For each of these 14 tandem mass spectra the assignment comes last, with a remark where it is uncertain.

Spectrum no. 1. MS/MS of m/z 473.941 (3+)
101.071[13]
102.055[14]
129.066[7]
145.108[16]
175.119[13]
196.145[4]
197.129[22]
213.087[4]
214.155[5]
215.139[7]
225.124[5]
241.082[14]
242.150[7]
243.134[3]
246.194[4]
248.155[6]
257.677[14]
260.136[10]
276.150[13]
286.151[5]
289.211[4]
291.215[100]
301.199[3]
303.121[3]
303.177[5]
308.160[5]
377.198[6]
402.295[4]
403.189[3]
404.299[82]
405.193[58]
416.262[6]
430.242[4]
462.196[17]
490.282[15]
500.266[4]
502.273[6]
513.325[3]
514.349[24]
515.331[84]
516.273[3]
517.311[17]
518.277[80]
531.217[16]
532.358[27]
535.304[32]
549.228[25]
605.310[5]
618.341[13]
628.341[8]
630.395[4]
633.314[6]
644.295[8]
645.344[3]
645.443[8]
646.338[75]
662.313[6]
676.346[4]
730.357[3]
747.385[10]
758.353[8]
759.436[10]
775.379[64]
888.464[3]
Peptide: (+144.10)-MELQEIQLK(+144.10) (low) / (+144.10)-MEIQEIQLK(+144.10) (low)
The sequence fits with Ile and with Leu.
Peaks accounted for for the first candidate: 101.071 immonium Q | 102.055 immonium E | 145.108 cleaved tag | 214.155 internal LQ-CO | 215.139 internal EL-CO | 225.124 internal EL-H2O | 242.150 internal LQ | 243.134 internal EL | 248.155 a1 | 276.150 b1 | 291.215 y1 | 377.198 a2 | 404.299 y2 | 405.193 b2 | 490.282 a3 | 500.266 b3-H2O | 514.349 y3-H2O | 515.331 y3-NH3 | 518.277 b3 | 532.358 y3 | 618.341 a4 | 645.443 y4 | 646.338 b4 | 747.385 a5 | 758.353 b5-NH3 | 775.379 b5 | 888.464 b6

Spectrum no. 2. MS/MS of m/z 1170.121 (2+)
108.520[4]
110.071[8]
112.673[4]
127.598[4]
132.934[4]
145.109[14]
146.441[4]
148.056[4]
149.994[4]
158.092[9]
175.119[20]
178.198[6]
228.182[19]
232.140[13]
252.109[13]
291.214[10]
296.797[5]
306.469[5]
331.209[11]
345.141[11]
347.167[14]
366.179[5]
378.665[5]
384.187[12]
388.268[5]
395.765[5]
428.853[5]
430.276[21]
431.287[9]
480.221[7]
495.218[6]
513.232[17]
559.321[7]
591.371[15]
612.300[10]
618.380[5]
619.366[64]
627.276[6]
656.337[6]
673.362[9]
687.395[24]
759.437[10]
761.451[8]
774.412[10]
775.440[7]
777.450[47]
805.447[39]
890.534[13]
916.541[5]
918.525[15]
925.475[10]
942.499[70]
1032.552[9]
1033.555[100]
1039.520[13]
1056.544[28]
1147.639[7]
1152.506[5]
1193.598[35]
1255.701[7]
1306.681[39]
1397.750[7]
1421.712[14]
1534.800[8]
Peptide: (+144.10)-SDK(+144.10)WIDIHNPATNEVVGR (high)
Peaks accounted for: 110.071 immonium H | 145.109 cleaved tag | 158.092 y1-NH3 | 175.119 y1 | 232.140 b1 | 252.109 internal HN | 331.209 y3 | 345.141 internal TNE | 347.167 b2 | 366.179 internal DIH | 384.187 internal NPAT | 430.276 y4 | 480.221 internal DIHN | 513.232 internal PATNE | 559.321 y5 | 591.371 a3 | 612.300 internal PATNEV | 619.366 b3 | 656.337 y6-NH3 | 673.362 y6 | 687.395 internal DK(+144.10)WI | 774.412 y7 | 777.450 a4 | 805.447 b4 | 890.534 a5 | 918.525 b5 | 925.475 y9-NH3 | 942.499 y9 | 1033.555 b6 | 1039.520 y10-NH3 | 1056.544 y10 | 1193.598 y11 | 1306.681 y12 | 1397.750 b9 | 1421.712 y13 | 1534.800 y14

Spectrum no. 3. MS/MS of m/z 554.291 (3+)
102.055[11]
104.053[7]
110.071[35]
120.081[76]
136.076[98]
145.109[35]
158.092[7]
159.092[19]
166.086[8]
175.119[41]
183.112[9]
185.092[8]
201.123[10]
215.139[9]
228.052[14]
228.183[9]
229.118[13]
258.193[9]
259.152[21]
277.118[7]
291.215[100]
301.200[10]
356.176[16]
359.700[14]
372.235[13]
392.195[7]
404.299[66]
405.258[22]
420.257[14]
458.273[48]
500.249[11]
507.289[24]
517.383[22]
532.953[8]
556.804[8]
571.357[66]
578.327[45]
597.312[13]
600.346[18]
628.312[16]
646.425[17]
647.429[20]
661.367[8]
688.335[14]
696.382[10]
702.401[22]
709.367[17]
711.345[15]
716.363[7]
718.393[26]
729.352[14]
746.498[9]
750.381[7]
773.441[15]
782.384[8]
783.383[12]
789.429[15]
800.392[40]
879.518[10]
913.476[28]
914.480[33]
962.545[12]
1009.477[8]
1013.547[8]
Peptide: (+144.10)-VVDLM(+15.99)AYMASK(+144.10)E (high)
Peaks accounted for: 102.055 immonium E | 104.053 immonium M | 136.076 immonium Y | 145.109 cleaved tag | 420.257 y2 | 458.273 b3 | 507.289 y3 | 532.953 precursor-CH4SO 3+ | 571.357 b4 | 578.327 y4 | 709.367 y5 | 718.393 b5 | 789.429 b6

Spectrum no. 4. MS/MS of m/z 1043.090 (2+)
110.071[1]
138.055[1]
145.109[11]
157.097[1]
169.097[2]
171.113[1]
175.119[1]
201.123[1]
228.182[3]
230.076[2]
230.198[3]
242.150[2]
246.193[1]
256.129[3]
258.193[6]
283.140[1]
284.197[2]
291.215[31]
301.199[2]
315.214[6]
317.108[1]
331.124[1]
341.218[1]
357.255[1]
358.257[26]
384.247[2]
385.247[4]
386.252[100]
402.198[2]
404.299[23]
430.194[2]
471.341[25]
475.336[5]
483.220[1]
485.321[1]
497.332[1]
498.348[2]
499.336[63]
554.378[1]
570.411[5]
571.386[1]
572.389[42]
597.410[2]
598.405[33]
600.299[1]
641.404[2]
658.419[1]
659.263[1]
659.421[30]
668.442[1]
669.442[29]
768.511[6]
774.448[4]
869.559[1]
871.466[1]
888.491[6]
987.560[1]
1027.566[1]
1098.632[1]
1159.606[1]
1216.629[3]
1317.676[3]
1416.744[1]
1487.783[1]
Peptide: (+144.10)-LGAIVAVTGDGVNDSPALK(+144.10) (high)
Peaks accounted for: 145.109 cleaved tag | 157.097 internal GV | 169.097 internal PA | 171.113 internal VA | 201.123 internal VT | 230.076 internal ND | 230.198 a1 | 242.150 internal GAI | 256.129 internal SPA | 258.193 b1 | 284.197 internal AIV | 291.215 y1 | 315.214 b2 | 317.108 internal NDS | 331.124 internal TGDG | 341.218 internal GAIV | 358.257 a3 | 386.252 b3 | 404.299 y2 | 471.341 a4 | 475.336 y3 | 499.336 b4 | 554.378 y4-H2O | 570.411 a5 | 572.389 y4 | 598.405 b5 | 600.299 y11-NH3 2+ | 641.404 y5-H2O | 659.421 y5 | 669.442 b6 | 768.511 b7 | 774.448 y6 | 869.559 b8 | 871.466 y7-NH3 | 888.491 y7 | 987.560 y8 | 1098.632 b11 | 1159.606 y10 | 1216.629 y11 | 1317.676 y12 | 1416.744 y13 | 1487.783 y14

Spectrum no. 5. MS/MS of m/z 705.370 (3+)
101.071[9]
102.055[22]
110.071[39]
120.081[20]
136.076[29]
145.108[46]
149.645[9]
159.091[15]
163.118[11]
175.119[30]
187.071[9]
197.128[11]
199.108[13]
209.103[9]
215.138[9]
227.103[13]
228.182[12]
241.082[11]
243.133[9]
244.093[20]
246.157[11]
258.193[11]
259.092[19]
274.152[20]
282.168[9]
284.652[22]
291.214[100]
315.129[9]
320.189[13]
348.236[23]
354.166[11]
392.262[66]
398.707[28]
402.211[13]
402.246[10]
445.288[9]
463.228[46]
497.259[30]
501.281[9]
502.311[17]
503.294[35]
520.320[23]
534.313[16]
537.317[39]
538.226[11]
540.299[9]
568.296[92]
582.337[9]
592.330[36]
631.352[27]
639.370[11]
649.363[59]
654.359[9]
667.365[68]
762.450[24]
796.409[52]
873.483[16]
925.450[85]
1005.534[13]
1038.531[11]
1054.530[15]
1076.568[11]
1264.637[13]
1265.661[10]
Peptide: (+144.10)-HSQAVEELADQLEQTK(+144.10) (high)
Peaks accounted for: 101.071 immonium Q | 102.055 immonium E | 110.071 immonium H | 145.108 cleaved tag | 187.071 internal AD | 215.138 internal EL-CO | 241.082 internal EE-H2O | 243.133 internal EL | 244.093 internal DQ | 259.092 internal EE | 282.168 b1 | 284.652 b4 2+ | 291.214 y1 | 315.129 internal ADQ | 392.262 y2 | 398.707 b6 2+ | 463.228 b7 2+ | 497.259 b3 | 502.311 y3-H2O | 503.294 y3-NH3 | 520.320 y3 | 540.299 a4 | 568.296 b4 | 631.352 y4-H2O | 639.370 a5 | 649.363 y4 | 667.365 b5 | 762.450 y5 | 796.409 b6 | 873.483 y6-NH3 | 925.450 b7 | 1005.534 y7 | 1038.531 b8 | 1076.568 y8

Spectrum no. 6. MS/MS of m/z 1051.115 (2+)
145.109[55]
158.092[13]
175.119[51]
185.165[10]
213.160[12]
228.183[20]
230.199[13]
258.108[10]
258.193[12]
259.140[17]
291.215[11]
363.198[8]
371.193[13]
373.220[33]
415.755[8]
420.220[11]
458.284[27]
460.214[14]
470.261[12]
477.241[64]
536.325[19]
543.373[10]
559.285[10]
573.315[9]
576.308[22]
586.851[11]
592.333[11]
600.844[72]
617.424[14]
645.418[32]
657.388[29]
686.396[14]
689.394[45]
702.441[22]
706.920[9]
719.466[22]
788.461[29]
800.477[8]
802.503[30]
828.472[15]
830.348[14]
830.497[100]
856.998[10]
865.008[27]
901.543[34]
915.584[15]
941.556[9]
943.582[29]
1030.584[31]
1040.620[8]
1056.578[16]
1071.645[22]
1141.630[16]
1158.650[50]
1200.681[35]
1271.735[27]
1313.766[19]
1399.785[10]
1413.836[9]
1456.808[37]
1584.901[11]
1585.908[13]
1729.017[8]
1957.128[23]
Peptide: (+144.10)-LDK(+144.10)GQIQEIVLVGGSTR (high)
Peaks accounted for: 145.109 cleaved tag | 158.092 y1-NH3 | 175.119 y1 | 185.165 internal IV-CO | 213.160 internal IV | 230.199 a1 | 258.108 internal QE | 258.193 b1 | 259.140 y2-NH3 | 363.198 y3 | 371.193 internal IQE | 373.220 b2 | 420.220 y4 | 458.284 internal K(+144.10)GQ | 460.214 y5-NH3 | 470.261 internal QEIV | 477.241 y5 | 559.285 y6-NH3 | 573.315 internal DK(+144.10)GQ | 576.308 y6 | 592.333 b8-NH3 2+ | 600.844 b8 2+ | 617.424 a3 | 645.418 b3 | 657.388 b9 2+ | 689.394 y7 | 702.441 b4 | 706.920 b10 2+ | 788.461 y8 | 802.503 a5 | 830.497 b5 | 865.008 y15 2+ | 901.543 y9 | 915.584 a6 | 943.582 b6 | 1030.584 y10 | 1071.645 b7 | 1141.630 y11-NH3 | 1158.650 y11 | 1200.681 b8 | 1271.735 y12 | 1313.766 b9 | 1399.785 y13 | 1456.808 y14 | 1729.017 y15

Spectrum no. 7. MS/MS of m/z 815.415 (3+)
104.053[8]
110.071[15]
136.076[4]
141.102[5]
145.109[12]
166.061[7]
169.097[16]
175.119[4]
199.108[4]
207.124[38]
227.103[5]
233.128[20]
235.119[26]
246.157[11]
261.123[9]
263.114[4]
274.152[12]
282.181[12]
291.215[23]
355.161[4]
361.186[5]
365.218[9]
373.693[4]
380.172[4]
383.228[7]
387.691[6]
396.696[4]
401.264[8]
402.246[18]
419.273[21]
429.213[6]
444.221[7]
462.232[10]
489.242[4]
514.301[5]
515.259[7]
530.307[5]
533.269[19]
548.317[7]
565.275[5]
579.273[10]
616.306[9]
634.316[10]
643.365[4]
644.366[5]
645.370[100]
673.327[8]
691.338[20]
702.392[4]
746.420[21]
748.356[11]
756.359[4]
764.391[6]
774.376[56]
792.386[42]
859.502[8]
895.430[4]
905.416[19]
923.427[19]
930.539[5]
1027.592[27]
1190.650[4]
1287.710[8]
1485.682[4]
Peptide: (+144.10)-ESTATGTMPHPYPALTPEQK(+144.10) (high)
Peaks accounted for: 104.053 immonium M | 110.071 immonium H | 136.076 immonium Y | 141.102 internal PA-CO | 145.109 cleaved tag | 169.097 internal PA | 199.108 internal TP | 207.124 internal PH-CO | 227.103 internal PE | 233.128 internal PY-CO | 235.119 internal PH | 246.157 a1 | 261.123 internal PY | 274.152 b1 | 282.181 internal PAL | 291.215 y1 | 355.161 internal PEQ | 361.186 b2 | 383.228 internal PALT | 401.264 y2-H2O | 402.246 y2-NH3 | 419.273 y2 | 429.213 internal PYPA | 444.221 b3-H2O | 462.232 b3 | 514.301 y8 2+ | 515.259 b4-H2O | 530.307 y3-H2O | 533.269 b4 | 548.317 y3 | 579.273 b10 2+ | 616.306 b5-H2O | 634.316 b5 | 645.370 y4 | 673.327 b6-H2O | 691.338 b6 | 746.420 y5 | 764.391 a7 | 774.376 b7-H2O | 792.386 b7 | 859.502 y6 | 895.430 a8 | 905.416 b8-H2O | 923.427 b8 | 930.539 y7 | 1027.592 y8 | 1190.650 y9 | 1287.710 y10

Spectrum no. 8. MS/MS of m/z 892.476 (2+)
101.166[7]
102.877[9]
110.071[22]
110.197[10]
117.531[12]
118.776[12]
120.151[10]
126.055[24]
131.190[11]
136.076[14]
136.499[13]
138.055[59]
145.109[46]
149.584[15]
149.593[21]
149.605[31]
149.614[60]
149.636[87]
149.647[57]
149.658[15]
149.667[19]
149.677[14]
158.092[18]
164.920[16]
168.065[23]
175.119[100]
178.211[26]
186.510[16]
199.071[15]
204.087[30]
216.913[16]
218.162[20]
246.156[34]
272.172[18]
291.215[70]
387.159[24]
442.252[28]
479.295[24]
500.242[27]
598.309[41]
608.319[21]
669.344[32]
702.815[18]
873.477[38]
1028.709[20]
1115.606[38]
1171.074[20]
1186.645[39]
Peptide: (+144.10)-TSHQALESELQQLR (fairly high)
Peaks accounted for: 110.071 immonium H | 145.109 cleaved tag | 158.092 y1-NH3 | 175.119 y1 | 218.162 a1 | 246.156 b1 | 442.252 a3 | 598.309 b4 | 669.344 b5 | 873.477 y7 | 1115.606 y9 | 1186.645 y10

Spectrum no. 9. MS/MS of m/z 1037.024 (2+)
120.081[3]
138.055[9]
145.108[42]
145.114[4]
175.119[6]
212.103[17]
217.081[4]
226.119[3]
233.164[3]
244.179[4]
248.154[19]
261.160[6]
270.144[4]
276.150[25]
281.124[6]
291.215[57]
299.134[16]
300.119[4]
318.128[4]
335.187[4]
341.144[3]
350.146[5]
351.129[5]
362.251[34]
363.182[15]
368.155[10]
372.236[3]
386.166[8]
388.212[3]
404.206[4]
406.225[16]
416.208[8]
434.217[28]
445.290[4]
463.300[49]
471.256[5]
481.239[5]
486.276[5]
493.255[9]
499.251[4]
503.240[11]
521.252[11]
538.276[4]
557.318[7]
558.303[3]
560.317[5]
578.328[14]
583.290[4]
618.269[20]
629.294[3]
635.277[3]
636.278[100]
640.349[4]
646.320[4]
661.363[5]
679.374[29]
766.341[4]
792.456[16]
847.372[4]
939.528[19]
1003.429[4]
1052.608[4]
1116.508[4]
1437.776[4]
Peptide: (+144.10)-MSASDPNSSIFLTDTAK(+144.10) (high)
Peaks accounted for: 120.081 immonium F | 145.108 cleaved tag | 212.103 internal PN | 217.081 internal TD | 233.164 internal IF-CO | 248.154 a1 | 261.160 internal IF | 276.150 b1 | 281.124 internal PNS-H2O | 291.215 y1 | 299.134 internal PNS | 300.119 internal SDP | 318.128 internal TDT | 335.187 a2 | 362.251 y2 | 363.182 b2 | 386.166 internal PNSS | 406.225 a3 | 416.208 b3-H2O | 434.217 b3 | 445.290 y3-H2O | 463.300 y3 | 493.255 a4 | 499.251 internal PNSSI | 503.240 b4-H2O | 521.252 b4 | 560.317 y4-H2O | 578.328 y4 | 618.269 b5-H2O | 636.278 b5 | 646.320 internal PNSSIF | 661.363 y5-H2O | 679.374 y5 | 792.456 y6 | 847.372 b7 | 939.528 y7 | 1003.429 b9-H2O | 1052.608 y8 | 1116.508 b10-H2O | 1437.776 y12

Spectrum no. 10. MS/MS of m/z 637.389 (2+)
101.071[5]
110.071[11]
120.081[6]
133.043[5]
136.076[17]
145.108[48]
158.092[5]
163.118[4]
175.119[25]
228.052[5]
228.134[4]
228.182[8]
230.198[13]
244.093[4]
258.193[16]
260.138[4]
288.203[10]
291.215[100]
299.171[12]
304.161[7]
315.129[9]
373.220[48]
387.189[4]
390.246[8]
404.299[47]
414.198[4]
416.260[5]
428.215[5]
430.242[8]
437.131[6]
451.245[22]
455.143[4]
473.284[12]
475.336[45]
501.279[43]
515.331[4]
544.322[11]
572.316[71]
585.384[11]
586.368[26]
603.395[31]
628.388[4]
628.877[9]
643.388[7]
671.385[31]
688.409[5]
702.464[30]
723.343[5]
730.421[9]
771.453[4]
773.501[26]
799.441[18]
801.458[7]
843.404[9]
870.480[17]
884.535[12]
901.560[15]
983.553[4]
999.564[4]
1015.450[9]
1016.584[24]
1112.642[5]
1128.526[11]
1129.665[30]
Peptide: (+144.10)-LDQAVQALK(+144.10) (high)
Peaks accounted for: 101.071 immonium Q | 145.108 cleaved tag | 228.134 internal VQ | 230.198 a1 | 244.093 internal DQ | 258.193 b1 | 291.215 y1 | 299.171 internal QAV | 315.129 internal DQA | 373.220 b2 | 404.299 y2 | 414.198 internal DQAV | 473.284 a3 | 475.336 y3 | 501.279 b3 | 544.322 a4 | 572.316 b4 | 585.384 y4-H2O | 586.368 y4-NH3 | 603.395 y4 | 628.388 precursor-H2O 2+ | 628.877 precursor-NH3 2+ | 643.388 a5 | 671.385 b5 | 702.464 y5 | 771.453 a6 | 773.501 y6 | 799.441 b6 | 870.480 b7 | 884.535 y7-NH3 | 901.560 y7 | 999.564 y8-NH3 | 1016.584 y8

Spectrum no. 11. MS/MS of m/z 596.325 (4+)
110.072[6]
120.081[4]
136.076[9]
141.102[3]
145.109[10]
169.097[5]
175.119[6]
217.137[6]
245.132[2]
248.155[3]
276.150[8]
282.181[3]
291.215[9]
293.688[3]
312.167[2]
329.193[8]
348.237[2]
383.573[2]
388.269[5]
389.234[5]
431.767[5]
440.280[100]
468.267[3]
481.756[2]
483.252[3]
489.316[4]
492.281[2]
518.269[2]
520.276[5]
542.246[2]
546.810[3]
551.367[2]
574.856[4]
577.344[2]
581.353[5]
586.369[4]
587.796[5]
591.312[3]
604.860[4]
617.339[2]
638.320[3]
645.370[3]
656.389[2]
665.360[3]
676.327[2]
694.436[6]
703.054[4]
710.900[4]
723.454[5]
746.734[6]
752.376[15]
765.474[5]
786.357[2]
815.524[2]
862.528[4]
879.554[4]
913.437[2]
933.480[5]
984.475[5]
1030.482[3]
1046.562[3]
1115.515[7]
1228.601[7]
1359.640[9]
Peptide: (+144.10)-MIMATNRPDTLDPALLRPGR (high)
Peaks accounted for: 141.102 internal PA-CO | 145.109 cleaved tag | 169.097 internal PA | 175.119 y1 | 217.137 internal IM-CO | 245.132 internal IM | 248.155 a1 | 276.150 b1 | 282.181 internal PAL | 312.167 y3-NH3 | 329.193 y3 | 389.234 b2 | 431.767 y8-NH3 2+ | 440.280 y8 2+ | 468.267 y4-NH3 | 481.756 b7 2+ | 492.281 a3 | 520.276 b3 | 542.246 internal PDTLD | 551.367 internal PALLR | 581.353 y5-NH3 | 587.796 b9 2+ | 591.312 b4 | 604.860 y11 2+ | 638.320 b10 2+ | 665.360 y18 3+ | 694.436 y6-NH3 | 703.054 y19 3+ | 710.900 y13 2+ | 752.376 b12 2+ | 765.474 y7-NH3 | 862.528 y8-NH3 | 879.554 y8

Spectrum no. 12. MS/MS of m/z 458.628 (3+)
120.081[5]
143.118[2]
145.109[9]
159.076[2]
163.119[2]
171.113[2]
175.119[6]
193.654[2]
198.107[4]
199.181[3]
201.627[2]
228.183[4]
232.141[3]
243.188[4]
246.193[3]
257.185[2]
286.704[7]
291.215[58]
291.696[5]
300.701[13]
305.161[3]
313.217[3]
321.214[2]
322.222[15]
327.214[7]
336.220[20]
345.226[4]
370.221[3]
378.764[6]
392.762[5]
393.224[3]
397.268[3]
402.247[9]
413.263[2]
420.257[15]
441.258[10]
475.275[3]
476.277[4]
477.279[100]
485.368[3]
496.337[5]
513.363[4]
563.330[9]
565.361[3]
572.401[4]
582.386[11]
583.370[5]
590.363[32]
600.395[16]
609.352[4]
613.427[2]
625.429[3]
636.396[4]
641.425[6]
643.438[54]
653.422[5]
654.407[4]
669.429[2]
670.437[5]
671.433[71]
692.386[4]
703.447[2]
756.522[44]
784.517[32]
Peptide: (+144.10)-RLVSALLGEK(+144.10) (high)
Peaks accounted for: 143.118 internal LG-CO | 145.109 cleaved tag | 159.076 internal SA | 171.113 internal LG | 201.627 y2-H2O 2+ | 257.185 b3 2+ | 291.215 y1 | 291.696 b4-H2O 2+ | 300.701 b4 2+ | 327.214 b5-H2O 2+ | 336.220 b5 2+ | 392.762 b6 2+ | 397.268 b2-NH3 | 402.247 y2-H2O | 420.257 y2 | 477.279 y3 | 485.368 a3 | 496.337 b3-NH3 | 513.363 b3 | 572.401 a4 | 582.386 b4-H2O | 583.370 b4-NH3 | 590.363 y4 | 600.395 b4 | 643.438 a5 | 653.422 b5-H2O | 654.407 b5-NH3 | 671.433 b5 | 703.447 y5 | 756.522 a6 | 784.517 b6

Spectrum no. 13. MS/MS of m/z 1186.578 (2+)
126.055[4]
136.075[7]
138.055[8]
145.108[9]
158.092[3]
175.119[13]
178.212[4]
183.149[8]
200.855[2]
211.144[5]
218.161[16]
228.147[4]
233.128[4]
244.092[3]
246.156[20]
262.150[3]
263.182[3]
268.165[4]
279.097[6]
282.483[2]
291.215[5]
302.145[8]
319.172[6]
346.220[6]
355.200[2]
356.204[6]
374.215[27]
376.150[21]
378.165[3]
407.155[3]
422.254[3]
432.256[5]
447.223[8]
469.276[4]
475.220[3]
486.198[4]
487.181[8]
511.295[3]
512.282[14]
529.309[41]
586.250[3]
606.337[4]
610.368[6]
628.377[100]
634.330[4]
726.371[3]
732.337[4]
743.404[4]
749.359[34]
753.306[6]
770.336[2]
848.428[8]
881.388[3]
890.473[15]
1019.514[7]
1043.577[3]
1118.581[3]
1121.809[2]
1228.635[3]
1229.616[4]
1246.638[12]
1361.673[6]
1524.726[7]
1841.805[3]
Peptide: (+144.10)-TQPYDVYDQVEFDVPIGSR (high)
Peaks accounted for: 136.075 immonium Y | 145.108 cleaved tag | 158.092 y1-NH3 | 175.119 y1 | 183.149 internal PI-CO | 211.144 internal PI | 218.161 a1 | 244.092 internal DQ | 246.156 b1 | 262.150 y2 | 268.165 internal PIG | 279.097 internal YD | 302.145 y3-NH3 | 319.172 y3 | 346.220 a2 | 355.200 internal PIGS | 356.204 b2-H2O | 374.215 b2 | 376.150 internal PYD | 378.165 internal YDV | 407.155 internal YDQ | 432.256 y4 | 475.220 internal PYDV | 511.295 y5-H2O | 512.282 y5-NH3 | 529.309 y5 | 606.337 a4 | 610.368 y6-H2O | 628.377 y6 | 634.330 b4 | 726.371 y7-NH3 | 732.337 b5-NH3 | 743.404 y7 | 749.359 b5 | 753.306 internal PYDVYD | 848.428 b6 | 890.473 y8 | 1019.514 y9 | 1118.581 y10 | 1228.635 y11-H2O | 1229.616 y11-NH3 | 1246.638 y11 | 1361.673 y12 | 1524.726 y13

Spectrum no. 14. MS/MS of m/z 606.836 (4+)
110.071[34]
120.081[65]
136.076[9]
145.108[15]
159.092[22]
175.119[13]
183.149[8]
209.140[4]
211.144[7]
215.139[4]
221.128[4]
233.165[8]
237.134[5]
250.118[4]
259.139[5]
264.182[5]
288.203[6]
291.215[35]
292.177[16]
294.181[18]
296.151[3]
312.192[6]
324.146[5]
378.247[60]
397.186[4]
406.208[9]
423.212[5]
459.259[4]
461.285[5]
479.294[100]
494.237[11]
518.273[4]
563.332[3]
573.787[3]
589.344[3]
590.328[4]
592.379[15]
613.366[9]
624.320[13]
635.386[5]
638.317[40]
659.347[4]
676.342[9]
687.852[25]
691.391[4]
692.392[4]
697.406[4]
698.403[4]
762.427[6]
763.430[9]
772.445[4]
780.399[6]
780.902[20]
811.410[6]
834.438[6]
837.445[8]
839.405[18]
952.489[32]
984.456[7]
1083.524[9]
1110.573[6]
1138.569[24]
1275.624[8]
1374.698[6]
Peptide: (+144.10)-FPETGYLWHVPLTFITSK(+144.10) (high)
Peaks accounted for: 110.071 immonium H | 120.081 immonium F | 136.076 immonium Y | 145.108 cleaved tag | 159.092 immonium W | 183.149 internal PL-CO | 209.140 internal HV-CO | 211.144 internal PL | 215.139 internal LT | 237.134 internal HV | 264.182 a1 | 291.215 y1 | 292.177 b1 | 294.181 internal PLT-H2O | 296.151 internal WH-CO | 312.192 internal PLT | 324.146 internal WH | 378.247 y2 | 423.212 internal WHV | 459.259 internal PLTF | 461.285 y3-H2O | 479.294 y3 | 518.273 b3 | 592.379 y4 | 638.317 b9 2+ | 676.342 b5 | 687.852 b10 2+ | 811.410 a6 | 834.438 b13-H2O 2+ | 839.405 b6 | 952.489 b7 | 1110.573 a8 | 1138.569 b8 | 1275.624 b9 | 1374.698 b10

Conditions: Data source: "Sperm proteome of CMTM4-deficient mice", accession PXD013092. The sample originates from Mus musculus. Sample conditions: material: sperm; itraq mix: Cmtm4 knockout and wild type. Proteolytic enzyme: trypsin. Instrument | Q Exactive.